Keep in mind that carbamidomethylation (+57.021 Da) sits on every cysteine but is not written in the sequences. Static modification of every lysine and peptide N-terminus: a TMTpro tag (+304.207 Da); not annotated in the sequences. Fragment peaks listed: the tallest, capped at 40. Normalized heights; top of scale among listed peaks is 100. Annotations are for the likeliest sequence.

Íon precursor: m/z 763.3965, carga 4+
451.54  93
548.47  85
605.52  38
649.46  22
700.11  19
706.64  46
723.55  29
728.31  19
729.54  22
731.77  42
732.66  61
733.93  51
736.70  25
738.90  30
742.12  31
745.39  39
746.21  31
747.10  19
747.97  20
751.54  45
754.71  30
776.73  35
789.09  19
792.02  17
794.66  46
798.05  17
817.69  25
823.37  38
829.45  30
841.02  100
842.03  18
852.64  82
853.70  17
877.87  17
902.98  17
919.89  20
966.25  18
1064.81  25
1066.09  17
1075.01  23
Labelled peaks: y1 (451.54) | y2 (548.47) | y3 (605.52) | y4 (706.64) | y11 2+ (732.66) | b4 (751.54) | b13 2+ (794.66) | b5 (852.64) | b18 2+ (1075.01)
Peptide call: EPGYTPPGAGNQNPPGM[Oxidation]YPVTGPK - fairly confident, 90%
Formula: C124[13C]14H210N30[15N]4O41S | Backbone bonds with an ion: 8 of 23 | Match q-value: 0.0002 | Source protein: Lipoma-preferred partner (LPP, Q93052)

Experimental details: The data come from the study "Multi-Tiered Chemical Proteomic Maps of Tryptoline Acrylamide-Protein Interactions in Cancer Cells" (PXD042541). Organism of origin: Homo sapiens. Sample details: strain: Ramos; material: cells. The peptides come from proteins digested with trypsin. Fragmentation was carried out by CID. Fragment tolerance: 0.5 m/z.